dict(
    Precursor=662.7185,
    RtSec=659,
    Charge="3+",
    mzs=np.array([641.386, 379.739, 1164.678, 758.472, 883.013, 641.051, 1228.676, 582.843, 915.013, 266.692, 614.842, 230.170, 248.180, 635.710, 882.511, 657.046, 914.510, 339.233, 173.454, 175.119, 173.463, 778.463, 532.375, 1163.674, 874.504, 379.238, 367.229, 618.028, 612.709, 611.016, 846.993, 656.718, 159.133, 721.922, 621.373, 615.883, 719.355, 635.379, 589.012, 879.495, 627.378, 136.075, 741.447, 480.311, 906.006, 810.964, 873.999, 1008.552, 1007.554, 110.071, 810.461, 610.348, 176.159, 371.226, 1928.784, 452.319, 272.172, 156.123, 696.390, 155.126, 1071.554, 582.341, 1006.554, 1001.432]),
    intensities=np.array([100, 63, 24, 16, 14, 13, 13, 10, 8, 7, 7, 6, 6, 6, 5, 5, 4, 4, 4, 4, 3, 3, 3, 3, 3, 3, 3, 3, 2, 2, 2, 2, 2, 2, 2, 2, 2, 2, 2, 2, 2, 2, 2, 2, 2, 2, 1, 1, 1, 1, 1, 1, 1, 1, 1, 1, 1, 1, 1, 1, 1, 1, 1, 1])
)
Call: [TMT6plex]-HLM[Oxidation]EK[TMT6plex]DPEK[TMT6plex]R (high)
Modifications: a TMT 6/10/11-plex tag on the N-terminus, oxidation on M3, a TMT 6/10/11-plex tag on K5 and a TMT 6/10/11-plex tag on K9
Calculated mass: 1985.1337 Da
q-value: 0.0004
Taxon: Homo sapiens
Measured neutral mass: 1985.134 Da
Assignments:
110.071: immonium H
175.119: y1
230.170: cleaved tag
266.692: y2(2+)
339.233: a1
367.229: b1
371.226: y4-17(2+)
379.739: y4(2+)
452.319: a2
480.311: b2
532.375: y2
614.842: b6(2+)
615.883: y6(2+)
641.386: parent-64(3+)
656.718: parent-18(3+)
657.046: parent-17(3+)
741.447: y4-17
758.472: y4
778.463: y9-64(2+)
810.461: y9(2+)
810.964: y9(2+) M+1
1164.678: b6-64
1228.676: b6

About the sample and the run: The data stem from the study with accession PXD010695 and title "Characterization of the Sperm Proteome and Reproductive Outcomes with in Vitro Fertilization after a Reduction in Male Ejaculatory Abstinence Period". The sample comes from Homo sapiens. Sample details: material: sperm from semen; clinical group: normal. The peptides come from proteins digested with trypsin. Measured on Orbitrap Fusion (HCD).